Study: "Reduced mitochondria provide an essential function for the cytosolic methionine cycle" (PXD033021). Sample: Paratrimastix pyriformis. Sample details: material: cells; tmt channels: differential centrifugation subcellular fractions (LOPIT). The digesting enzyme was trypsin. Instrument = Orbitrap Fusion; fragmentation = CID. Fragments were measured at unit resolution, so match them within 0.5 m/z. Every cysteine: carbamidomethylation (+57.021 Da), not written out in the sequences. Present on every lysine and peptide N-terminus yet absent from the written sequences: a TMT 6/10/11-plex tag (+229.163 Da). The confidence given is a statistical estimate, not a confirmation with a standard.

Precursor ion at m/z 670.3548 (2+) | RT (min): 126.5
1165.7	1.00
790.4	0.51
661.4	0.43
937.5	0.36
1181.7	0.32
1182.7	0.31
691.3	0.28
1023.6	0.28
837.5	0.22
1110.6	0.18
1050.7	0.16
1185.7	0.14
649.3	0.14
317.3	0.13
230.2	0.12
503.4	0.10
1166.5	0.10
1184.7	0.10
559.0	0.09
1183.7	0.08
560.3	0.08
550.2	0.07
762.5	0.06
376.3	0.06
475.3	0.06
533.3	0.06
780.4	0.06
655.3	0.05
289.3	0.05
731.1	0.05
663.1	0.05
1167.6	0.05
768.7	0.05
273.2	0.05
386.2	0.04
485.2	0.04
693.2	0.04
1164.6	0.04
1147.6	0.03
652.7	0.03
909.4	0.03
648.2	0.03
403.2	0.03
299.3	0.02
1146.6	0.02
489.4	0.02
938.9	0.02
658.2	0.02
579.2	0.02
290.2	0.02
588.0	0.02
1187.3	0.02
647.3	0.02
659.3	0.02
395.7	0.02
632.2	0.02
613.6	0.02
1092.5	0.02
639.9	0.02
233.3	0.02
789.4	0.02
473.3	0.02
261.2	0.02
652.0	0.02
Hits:
1. SWGMVFLDR | confident, 99%
Formula: C59[13C]4H95N14[15N]O15S | Matched intensity: 65% | Bonds covered: 8 of 8 | Protein match: Lysophosphatidylcholine acyltransferase 2 (PAPYR_711, A0ABQ8UU98) | Taxon: Paratrimastix pyriformis | Residues the ladder does not order: none
Interpreted peaks:
1165.7	1.00 "b8"
790.4	0.51 "b5"
661.4	0.43 "p-H2O 2+"
937.5	0.36 "b6"
1181.7	0.32 "?"
1182.7	0.31 "?"
691.3	0.28 "b4"
1023.6	0.28 "y8"
837.5	0.22 "y7"
1110.6	0.18 "?"
1050.7	0.16 "b7"
1185.7	0.14 "?"
649.3	0.14 "y5"
317.3	0.13 "b1"
230.2	0.12 "?"
503.4	0.10 "b2"
1166.5	0.10 "b8 isotope"
1184.7	0.10 "?"
559.0	0.09 "?"
1183.7	0.08 "?"
560.3	0.08 "b3"
550.2	0.07 "y4"
762.5	0.06 "?"
376.3	0.06 "?"
475.3	0.06 "a2"
533.3	0.06 "y4-NH3"
780.4	0.06 "y6"
655.3	0.05 "?"
289.3	0.05 "a1"
731.1	0.05 "?"
663.1	0.05 "?"
1167.6	0.05 "?"
768.7	0.05 "?"
273.2	0.05 "y2-NH3"
386.2	0.04 "y3-NH3"
485.2	0.04 "b2-H2O"
693.2	0.04 "?"
1164.6	0.04 "?"
1147.6	0.03 "b8-H2O"
652.7	0.03 "?"
909.4	0.03 "?"
648.2	0.03 "?"
403.2	0.03 "y3"
299.3	0.02 "?"
1146.6	0.02 "?"
489.4	0.02 "?"
938.9	0.02 "?"
658.2	0.02 "?"
579.2	0.02 "?"
290.2	0.02 "y2"
588.0	0.02 "?"
1187.3	0.02 "?"
647.3	0.02 "?"
659.3	0.02 "?"
395.7	0.02 "?"
632.2	0.02 "?"
613.6	0.02 "?"
1092.5	0.02 "?"
639.9	0.02 "?"
233.3	0.02 "?"
789.4	0.02 "?"
473.3	0.02 "?"
261.2	0.02 "?"
652.0	0.02 "?"